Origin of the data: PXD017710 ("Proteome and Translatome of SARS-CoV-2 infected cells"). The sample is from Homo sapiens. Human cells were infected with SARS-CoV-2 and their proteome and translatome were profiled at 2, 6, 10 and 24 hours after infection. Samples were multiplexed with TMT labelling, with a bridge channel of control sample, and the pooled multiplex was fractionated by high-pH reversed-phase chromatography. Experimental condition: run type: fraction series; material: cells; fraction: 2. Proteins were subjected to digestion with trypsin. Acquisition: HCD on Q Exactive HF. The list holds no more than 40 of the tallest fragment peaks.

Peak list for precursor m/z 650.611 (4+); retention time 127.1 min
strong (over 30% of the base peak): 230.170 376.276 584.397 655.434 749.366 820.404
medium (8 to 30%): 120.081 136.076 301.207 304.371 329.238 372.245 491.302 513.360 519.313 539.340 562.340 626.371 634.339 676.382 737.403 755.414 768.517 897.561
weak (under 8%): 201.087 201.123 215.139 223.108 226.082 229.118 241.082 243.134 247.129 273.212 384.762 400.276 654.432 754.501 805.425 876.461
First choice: [TMT6plex]-VAIAALEVLEEENLAENADK[TMT6plex]
Assignment confidence: secure, 99%
Modified residues: a TMT 6/10/11-plex tag on the N-terminus and a TMT 6/10/11-plex tag on K20
Formula: C108[13C]8H193N25[15N]2O39
Explained intensity: 44%
Backbone bonds with an ion: 13 of 19
Organism: Homo sapiens
Order not shown by the fragments: V8-L14
Assigned peaks: 376.276 y1+, 491.302 y2+, 562.340 y3+, 676.382 y4+, 805.425 y5+, 876.461 y6+, 329.238 b1+, 400.276 b2+, 513.360 b3+, 584.397 b4+, 655.434 b5+, 768.517 b6+, 897.561 b7+, 230.170 intact tag